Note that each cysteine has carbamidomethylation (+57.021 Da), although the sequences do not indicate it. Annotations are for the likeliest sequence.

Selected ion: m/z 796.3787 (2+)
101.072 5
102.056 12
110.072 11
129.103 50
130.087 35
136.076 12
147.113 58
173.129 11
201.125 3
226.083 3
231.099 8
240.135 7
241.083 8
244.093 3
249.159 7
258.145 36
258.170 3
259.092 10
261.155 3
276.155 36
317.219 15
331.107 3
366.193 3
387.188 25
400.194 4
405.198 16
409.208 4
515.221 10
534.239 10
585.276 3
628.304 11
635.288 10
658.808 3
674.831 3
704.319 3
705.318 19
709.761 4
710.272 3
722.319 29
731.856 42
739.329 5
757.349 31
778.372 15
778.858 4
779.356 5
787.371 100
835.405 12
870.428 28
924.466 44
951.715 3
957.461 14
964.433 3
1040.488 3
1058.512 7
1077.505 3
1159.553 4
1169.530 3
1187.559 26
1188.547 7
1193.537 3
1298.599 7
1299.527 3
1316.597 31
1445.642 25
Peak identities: 147.11 y1 +K | 276.16 y2 +E | 405.20 y3 +E | 534.24 y4 +E | 635.29 y5 +T | 722.32 y6 +S | 835.41 y7 +I | 674.83 y11++ | 731.86 y12++ +N | 244.09 b2 +EN | 400.19 b3 +R | 515.22 b4 +D | 628.30 b5 +I | 757.35 b6 +E | 870.43 b7 +I | 957.46 b8 +S | 1058.51 b9 +T | 1187.56 b10 +E | 1316.60 b11 +E | 658.81 b11++ | 1445.64 b12 +E | 129.10 y1-H2O | 130.09 y1-NH3 | 258.15 y2-H2O | 387.19 y3-H2O | 226.08 b2-H2O | 739.33 b6-H2O | 1169.53 b10-H2O | 585.28 b10-H2O++ | 1298.60 b11-H2O | 102.06 a1 | 1159.55 a10 | 787.37 prec-H2O++ | 173.13 internal-IS-CO | 201.13 internal-IS | 231.10 internal-TE | 241.08 internal-EE-H2O | 259.09 internal-EE
Call: ENRDIEISTEEEK, probability 99%
Modifications: none | Formula: C64H106N18O29 | Calculated mass: 1590.7373 Da | Precursor mass error: +3.5 ppm | Protein match: La-related protein 7 (LARP7, Q4G0J3) | Protein positions: 330-342 | Organism: Homo sapiens | Measured neutral mass: 1590.743 Da | Order not shown by the fragments: none

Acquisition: Taxon: Homo sapiens. The sample: method: Q Exactive, LC-MS/MS. The peptides come from proteins digested with trypsin. Fragmentation technique: HCD.